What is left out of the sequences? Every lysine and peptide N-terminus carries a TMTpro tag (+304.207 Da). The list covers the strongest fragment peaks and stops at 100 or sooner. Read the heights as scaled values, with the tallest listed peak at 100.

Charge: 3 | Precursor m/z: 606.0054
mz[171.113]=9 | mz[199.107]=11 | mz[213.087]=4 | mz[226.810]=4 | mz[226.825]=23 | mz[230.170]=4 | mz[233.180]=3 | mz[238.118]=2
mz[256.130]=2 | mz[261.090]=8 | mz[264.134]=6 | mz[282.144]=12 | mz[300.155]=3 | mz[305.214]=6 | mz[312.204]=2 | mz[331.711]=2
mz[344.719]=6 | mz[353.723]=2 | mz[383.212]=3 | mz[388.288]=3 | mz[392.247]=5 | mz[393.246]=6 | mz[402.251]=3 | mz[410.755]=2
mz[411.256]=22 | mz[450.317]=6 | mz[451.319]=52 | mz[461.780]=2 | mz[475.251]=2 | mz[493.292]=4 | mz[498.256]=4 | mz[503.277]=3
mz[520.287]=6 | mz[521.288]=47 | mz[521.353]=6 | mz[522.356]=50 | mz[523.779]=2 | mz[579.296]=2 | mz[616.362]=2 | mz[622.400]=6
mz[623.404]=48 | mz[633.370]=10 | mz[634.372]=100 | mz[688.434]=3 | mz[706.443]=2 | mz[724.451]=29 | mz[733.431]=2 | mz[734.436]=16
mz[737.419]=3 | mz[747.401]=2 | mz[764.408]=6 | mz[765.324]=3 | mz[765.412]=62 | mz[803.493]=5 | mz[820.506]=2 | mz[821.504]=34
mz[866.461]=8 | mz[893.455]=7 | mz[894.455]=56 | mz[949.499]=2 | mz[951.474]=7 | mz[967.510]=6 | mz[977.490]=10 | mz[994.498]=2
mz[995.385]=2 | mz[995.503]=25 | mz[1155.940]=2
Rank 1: SEIMETPTTAK (prob. 99%)
Mods: only the fixed ones; Molecular formula: C66[13C]14H136N14[15N]4O26S; Error: -0.1 ppm; Bond coverage: 10 of 10; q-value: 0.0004; Taxon: Bdellovibrio bacteriovorus; Precursor neutral mass: 1814.994 Da; Order not shown by the fragments: none
Peak identities:
m/z 451.32: y1
m/z 522.36: y2
m/z 623.40: y3
m/z 312.20: y3^2
m/z 724.45: y4
m/z 821.50: y5
m/z 411.26: y5^2
m/z 461.78: y6^2
m/z 392.25: b1
m/z 521.29: b2
m/z 634.37: b3
m/z 765.41: b4
m/z 894.46: b5
m/z 995.50: b6
m/z 706.44: y4-H2O
m/z 353.72: y4-H2O^2
m/z 803.49: y5-H2O
m/z 402.25: y5-H2O^2
m/z 503.28: b2-H2O
m/z 616.36: b3-H2O
m/z 747.40: b4-H2O
m/z 977.49: b6-H2O
m/z 493.29: a2
m/z 737.42: a4
m/z 866.46: a5
m/z 967.51: a6
m/z 171.11: internal-TP-CO
m/z 199.11: internal-TP
m/z 261.09: internal-ME
m/z 282.14: internal-TPT-H2O
m/z 300.16: internal-TPT
m/z 305.21: whole tag

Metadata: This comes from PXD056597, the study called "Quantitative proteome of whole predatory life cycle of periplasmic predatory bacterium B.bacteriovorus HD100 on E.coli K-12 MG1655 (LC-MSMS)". This sample is of Bdellovibrio bacteriovorus HD100 origin. Sample details: strain: HD100 and K-12 MG1655; material: cell pellet; genotype: wild type; medium: Ca/HEPES buffer. Proteins were digested with trypsin. Spectrometer: Orbitrap Fusion Lumos.